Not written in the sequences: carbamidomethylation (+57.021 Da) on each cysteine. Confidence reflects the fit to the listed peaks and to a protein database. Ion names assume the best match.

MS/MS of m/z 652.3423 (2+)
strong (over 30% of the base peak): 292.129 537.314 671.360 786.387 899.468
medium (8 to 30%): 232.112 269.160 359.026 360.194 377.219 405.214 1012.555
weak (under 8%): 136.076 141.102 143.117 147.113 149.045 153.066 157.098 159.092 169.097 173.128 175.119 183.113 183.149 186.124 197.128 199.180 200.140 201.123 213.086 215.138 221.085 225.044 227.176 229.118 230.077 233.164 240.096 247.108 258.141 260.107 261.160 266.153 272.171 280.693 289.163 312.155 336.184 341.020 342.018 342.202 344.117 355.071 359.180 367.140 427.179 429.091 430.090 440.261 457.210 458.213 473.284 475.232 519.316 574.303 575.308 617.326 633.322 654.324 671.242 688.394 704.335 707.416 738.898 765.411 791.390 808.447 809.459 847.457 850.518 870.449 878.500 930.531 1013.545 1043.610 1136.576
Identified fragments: 159.092 imm(W); 175.119 y1; 197.128 PV internal; 199.180 LL-CO internal; 201.123 LD-CO internal; 213.086 DP internal; 227.176 LL internal; 229.118 LD internal; 233.164 FL-CO internal; 261.160 FL internal; 289.163 y2; 292.129 b3; 312.155 DPV internal; 336.184 y5++; 342.202 LLD internal; 377.219 a4; 405.214 b4; 458.213 y3-NH3; 574.303 y4; 633.322 b6; 671.360 y5; 786.387 y6; 899.468 y7; 1012.555 y8
Top candidate: SGFLLDPVWNR
Match confidence: almost certain
Modified residues: none; Theoretical neutral mass: 1302.6721 Da; Mass error: -1.6 ppm; Intensity explained: 48%; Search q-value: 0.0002; Measured neutral mass: 1302.670 Da; Residues whose order the peaks leave open: S1-F3, V8-W9

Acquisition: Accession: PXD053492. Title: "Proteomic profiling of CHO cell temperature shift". Sample from Cricetulus griseus. Sample details: strain: CHO-K1 (monoclonal antibody producing); material: cells; medium: SFM-II; treatment: 37 °C (no shift). Proteins were proteolysed with trypsin. Acquisition details: instrument Orbitrap Eclipse, fragmentation HCD.